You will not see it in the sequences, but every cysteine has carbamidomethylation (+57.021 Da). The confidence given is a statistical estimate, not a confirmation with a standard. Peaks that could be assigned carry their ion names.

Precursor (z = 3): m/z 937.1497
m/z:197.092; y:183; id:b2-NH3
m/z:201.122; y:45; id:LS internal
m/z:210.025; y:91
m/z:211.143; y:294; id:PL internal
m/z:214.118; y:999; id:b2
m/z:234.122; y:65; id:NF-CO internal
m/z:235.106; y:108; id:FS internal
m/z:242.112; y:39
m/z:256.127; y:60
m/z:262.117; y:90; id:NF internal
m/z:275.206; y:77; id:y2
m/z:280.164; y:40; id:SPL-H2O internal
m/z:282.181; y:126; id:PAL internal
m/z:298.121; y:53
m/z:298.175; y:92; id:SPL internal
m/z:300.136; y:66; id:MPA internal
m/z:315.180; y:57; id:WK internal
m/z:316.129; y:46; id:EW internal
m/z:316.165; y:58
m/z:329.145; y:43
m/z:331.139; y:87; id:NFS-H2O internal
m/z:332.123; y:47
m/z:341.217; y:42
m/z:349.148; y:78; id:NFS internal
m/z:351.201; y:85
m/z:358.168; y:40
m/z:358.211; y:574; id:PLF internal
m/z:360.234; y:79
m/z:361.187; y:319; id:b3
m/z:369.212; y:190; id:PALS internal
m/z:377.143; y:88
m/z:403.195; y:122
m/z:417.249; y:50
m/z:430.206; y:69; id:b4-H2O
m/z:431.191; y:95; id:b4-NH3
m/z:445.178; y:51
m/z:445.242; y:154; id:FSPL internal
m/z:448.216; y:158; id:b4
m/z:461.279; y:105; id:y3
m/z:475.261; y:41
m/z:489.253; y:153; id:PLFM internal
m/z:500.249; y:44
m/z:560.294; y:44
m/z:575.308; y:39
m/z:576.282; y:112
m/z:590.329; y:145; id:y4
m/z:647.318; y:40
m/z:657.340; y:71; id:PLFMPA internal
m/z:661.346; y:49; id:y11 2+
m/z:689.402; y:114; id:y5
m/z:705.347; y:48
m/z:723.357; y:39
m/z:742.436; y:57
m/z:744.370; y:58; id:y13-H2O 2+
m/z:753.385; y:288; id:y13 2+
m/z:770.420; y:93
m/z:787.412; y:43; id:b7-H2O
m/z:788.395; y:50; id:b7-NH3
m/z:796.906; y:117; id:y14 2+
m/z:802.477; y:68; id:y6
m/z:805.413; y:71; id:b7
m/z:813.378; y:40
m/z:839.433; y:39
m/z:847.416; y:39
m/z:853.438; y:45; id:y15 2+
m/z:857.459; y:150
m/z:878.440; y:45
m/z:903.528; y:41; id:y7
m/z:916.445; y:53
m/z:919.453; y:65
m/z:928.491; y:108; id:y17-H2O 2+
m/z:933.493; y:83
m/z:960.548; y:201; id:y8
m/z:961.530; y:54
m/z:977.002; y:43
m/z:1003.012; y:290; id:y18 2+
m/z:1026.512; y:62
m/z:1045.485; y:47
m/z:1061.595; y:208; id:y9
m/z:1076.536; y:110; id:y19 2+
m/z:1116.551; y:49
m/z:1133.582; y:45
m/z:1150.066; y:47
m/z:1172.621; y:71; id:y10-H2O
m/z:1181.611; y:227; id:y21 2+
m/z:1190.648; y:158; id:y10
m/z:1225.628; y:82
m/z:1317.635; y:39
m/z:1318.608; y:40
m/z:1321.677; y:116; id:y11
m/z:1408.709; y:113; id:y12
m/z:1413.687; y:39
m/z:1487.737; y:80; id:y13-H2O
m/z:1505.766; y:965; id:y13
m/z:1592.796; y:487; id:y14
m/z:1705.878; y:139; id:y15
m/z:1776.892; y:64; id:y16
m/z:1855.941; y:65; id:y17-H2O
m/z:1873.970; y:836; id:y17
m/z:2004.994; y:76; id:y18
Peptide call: VNFSPLFMPALSPSMETGTIVEWKK
Estimated confidence: firm
Not ruled out: none close
Modifications: none; Monoisotopic mass: 2808.4230 Da; Intensity explained: 79%; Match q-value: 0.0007; Residues whose order the peaks leave open: V1-N2, P5-L6

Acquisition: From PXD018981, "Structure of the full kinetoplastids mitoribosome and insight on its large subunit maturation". Organisms in this study: Leishmania tarentolae and Trypanosoma cruzi cruzi. enzyme=trypsin. Data acquired on Q Exactive.